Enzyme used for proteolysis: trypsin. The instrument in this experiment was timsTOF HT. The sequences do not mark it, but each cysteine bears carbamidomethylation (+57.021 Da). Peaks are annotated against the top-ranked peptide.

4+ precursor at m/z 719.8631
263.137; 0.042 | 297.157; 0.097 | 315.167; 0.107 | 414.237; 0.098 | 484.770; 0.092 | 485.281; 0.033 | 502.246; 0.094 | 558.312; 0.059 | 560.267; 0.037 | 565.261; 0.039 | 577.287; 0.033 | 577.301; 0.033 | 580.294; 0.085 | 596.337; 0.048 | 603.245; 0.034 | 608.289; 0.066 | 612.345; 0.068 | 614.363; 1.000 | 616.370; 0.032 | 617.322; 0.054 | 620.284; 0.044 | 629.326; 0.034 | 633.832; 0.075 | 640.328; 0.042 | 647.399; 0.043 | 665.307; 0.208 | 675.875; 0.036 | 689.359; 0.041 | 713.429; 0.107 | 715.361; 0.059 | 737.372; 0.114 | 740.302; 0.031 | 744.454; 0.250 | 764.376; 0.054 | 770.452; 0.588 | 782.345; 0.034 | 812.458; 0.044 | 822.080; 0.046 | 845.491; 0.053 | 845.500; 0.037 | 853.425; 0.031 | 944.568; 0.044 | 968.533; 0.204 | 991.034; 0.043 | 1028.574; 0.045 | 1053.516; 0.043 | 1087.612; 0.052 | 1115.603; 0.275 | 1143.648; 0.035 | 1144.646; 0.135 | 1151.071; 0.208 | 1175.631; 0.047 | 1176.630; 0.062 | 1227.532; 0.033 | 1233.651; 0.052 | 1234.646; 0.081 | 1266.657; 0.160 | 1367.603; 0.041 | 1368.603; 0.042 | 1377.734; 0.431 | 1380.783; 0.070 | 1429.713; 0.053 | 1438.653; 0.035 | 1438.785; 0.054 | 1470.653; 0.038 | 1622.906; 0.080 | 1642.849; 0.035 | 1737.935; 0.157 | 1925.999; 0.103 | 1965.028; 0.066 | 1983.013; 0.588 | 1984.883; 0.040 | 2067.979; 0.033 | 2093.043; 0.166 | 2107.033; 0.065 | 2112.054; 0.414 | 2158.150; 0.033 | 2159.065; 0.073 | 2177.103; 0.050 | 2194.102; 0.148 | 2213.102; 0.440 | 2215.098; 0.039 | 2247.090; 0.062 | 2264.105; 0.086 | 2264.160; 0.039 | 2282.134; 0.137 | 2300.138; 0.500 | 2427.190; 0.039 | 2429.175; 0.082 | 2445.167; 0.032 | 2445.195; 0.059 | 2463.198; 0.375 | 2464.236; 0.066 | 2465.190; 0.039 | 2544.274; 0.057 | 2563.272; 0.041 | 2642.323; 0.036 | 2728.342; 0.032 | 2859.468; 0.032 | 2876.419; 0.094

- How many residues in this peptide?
  A total of 26 residues.

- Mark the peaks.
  {"b3-H2O": 297.157, "b3": 315.167, "b4": 414.237, "b5-NH3": 560.267, "b5": 577.301, "y5": 647.399, "parent-H2O 4+": 715.361, "y6": 744.454, "y7": 845.500, "y8": 944.568, "y10": 1144.646, "b13": 1367.603, "b13 M+1": 1368.603, "y12": 1380.783, "y14": 1622.906, "y15": 1737.935, "y17": 1925.999, "y18": 1983.013, "y19": 2112.054, "y20": 2213.102, "y21-H2O": 2282.134, "y21": 2300.138, "y22-H2O": 2445.195, "y22": 2463.198, "y23-H2O": 2544.274, "parent": 2876.419}

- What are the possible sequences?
  1. NTVVYSTEGGMDIEHVAEVTPHLIHK (confidence 0.99)

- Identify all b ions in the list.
  b3, b4, b5 and b13.

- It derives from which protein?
  Succinate--CoA ligase [ADP-forming] subunit beta (sucC, A0A3M7L5H1), residues 130 to 155.